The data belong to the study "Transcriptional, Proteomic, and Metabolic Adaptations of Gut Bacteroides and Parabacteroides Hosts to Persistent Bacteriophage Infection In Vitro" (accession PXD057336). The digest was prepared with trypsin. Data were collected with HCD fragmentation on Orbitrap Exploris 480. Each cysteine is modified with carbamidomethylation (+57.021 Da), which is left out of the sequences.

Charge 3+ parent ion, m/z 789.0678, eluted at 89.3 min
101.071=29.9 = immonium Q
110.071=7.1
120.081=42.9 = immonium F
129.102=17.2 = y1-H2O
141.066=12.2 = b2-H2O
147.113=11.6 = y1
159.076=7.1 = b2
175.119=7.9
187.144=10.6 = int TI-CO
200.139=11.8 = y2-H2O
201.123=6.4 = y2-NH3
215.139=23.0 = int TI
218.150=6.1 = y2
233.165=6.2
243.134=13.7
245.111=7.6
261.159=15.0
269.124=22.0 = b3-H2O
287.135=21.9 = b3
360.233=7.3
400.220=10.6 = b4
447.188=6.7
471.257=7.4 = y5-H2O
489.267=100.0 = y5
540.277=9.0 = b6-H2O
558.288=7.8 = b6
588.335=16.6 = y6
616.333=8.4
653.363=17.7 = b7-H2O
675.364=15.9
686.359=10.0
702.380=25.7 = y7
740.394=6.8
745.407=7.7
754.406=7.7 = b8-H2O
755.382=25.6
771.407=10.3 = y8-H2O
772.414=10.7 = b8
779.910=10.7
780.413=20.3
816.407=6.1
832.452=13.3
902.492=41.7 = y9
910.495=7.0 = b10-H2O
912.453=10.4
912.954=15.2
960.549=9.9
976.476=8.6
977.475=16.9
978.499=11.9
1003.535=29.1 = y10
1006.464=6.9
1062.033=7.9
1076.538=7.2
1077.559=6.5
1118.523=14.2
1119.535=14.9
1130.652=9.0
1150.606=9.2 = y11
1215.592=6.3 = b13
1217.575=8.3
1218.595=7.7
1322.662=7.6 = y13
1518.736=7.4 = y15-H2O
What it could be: {"GTQLGTITGVDGDFTLSNVPSSAK": "99%"}
Elemental formula: C101H165N27O38; Monoisotopic mass: 2364.1809 Da; Error: +0.3 ppm; Matched intensity: 61%; Cleavages seen: 14 of 23; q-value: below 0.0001; Order not shown by the fragments: G1-T2, G5-T6, I7-T8, G9-D11, G12-D13, L16-S17, P20-S22